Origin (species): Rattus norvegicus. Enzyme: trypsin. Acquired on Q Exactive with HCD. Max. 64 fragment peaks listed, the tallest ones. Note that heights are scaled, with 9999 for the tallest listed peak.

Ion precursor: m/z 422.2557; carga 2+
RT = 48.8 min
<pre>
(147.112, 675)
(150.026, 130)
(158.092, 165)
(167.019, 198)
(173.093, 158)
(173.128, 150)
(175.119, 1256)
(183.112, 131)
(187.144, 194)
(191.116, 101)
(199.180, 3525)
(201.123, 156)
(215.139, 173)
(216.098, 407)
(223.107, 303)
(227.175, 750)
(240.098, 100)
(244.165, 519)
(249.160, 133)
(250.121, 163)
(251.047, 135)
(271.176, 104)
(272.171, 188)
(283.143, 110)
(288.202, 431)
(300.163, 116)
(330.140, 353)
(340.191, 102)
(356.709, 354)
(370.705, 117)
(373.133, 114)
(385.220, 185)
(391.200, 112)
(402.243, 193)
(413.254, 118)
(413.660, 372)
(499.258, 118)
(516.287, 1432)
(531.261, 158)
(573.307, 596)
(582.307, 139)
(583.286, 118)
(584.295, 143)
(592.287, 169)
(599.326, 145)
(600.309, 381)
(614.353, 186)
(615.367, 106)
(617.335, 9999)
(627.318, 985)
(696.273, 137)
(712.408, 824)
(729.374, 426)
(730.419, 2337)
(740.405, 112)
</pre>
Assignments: {"y1 +R": 175.119, "y2 +I": 288.202, "y3 +N": 402.243, "y4 +N": 516.287, "y5 +T": 617.335, "y6 +L": 730.419, "b2 +LL": 227.175, "y1-NH3": 158.092, "y2-NH3": 271.176, "y3-NH3": 385.220, "y4-NH3": 499.258, "y5-H2O": 599.326, "y5-NH3": 600.309, "y5-H2O 2+": 300.163, "y6-H2O": 712.408, "y6-H2O 2+": 356.709, "a2": 199.180, "p-H2O 2+": 413.254, "internal LT-CO": 187.144, "internal LT": 215.139, "internal TN": 216.098, "internal TNN": 330.140}
Proposed sequence: LLTNNIR, 99%
Modifications: none; Monoisotopic mass: 842.4974 Da; Mass error: -0.7 ppm; Bond coverage: 6 of 6; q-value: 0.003; Species: Rattus norvegicus; Measured neutral mass: 842.497 Da